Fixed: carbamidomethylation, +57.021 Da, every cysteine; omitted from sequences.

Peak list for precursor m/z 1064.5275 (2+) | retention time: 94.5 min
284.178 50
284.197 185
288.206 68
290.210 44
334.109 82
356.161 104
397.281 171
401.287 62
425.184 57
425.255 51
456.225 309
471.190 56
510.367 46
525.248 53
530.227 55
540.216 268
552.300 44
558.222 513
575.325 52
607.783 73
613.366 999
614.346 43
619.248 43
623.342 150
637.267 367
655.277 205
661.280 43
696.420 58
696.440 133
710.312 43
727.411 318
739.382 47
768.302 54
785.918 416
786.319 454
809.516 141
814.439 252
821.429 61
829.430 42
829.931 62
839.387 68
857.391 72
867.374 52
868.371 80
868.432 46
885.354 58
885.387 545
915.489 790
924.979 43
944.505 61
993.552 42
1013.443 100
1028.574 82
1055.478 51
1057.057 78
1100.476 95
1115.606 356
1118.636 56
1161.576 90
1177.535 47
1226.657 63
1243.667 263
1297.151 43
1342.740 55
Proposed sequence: [Gln->pyro-Glu]-QLMDSPMVQSITSNPDLLR
Est. probability: 99%
Elemental formula: C90H150N24O31S2
Precursor mass error: +3.0 ppm
Cleavages seen: 14 of 18
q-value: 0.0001
Order taken from the database: Q1-M3, P15-D16, L18-R19
Peaks accounted for:
284.178 50 unassigned
284.197 185 unassigned
288.206 68 y2
290.210 44 unassigned
334.109 82 int. MDS
356.161 104 b3
397.281 171 unassigned
401.287 62 y3
425.184 57 unassigned
425.255 51 unassigned
456.225 309 int. PMVQ
471.190 56 b4
510.367 46 unassigned
525.248 53 unassigned
530.227 55 a5
540.216 268 b5-H2O
552.300 44 unassigned
558.222 513 b5
575.325 52 unassigned
607.783 73 unassigned
613.366 999 y5
614.346 43 unassigned
619.248 43 unassigned
623.342 150 unassigned
637.267 367 b6-H2O
655.277 205 b6
661.280 43 unassigned
696.420 58 unassigned
696.440 133 unassigned
710.312 43 unassigned
727.411 318 y6
739.382 47 unassigned
768.302 54 b7-H2O
785.918 416 y14++
786.319 454 b7
809.516 141 unassigned
814.439 252 y7
821.429 61 unassigned
829.430 42 y15++
829.931 62 y15++ iso1
839.387 68 unassigned
857.391 72 a8
867.374 52 b8-H2O
868.371 80 unassigned
868.432 46 unassigned
885.354 58 unassigned
885.387 545 b8
915.489 790 y8
924.979 43 unassigned
944.505 61 unassigned
993.552 42 unassigned
1013.443 100 b9
1028.574 82 y9
1055.478 51 unassigned
1057.057 78 unassigned
1100.476 95 b10
1115.606 356 y10
1118.636 56 unassigned
1161.576 90 unassigned
1177.535 47 unassigned
1226.657 63 unassigned
1243.667 263 y11
1297.151 43 unassigned
1342.740 55 y12

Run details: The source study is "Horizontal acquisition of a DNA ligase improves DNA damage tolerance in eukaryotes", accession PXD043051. Sampled organism(s): Adineta vaga. Recorded for this sample: material: whole animal soluble protein extract. Cleaved with trypsin. Instrument of acquisition: timsTOF Pro.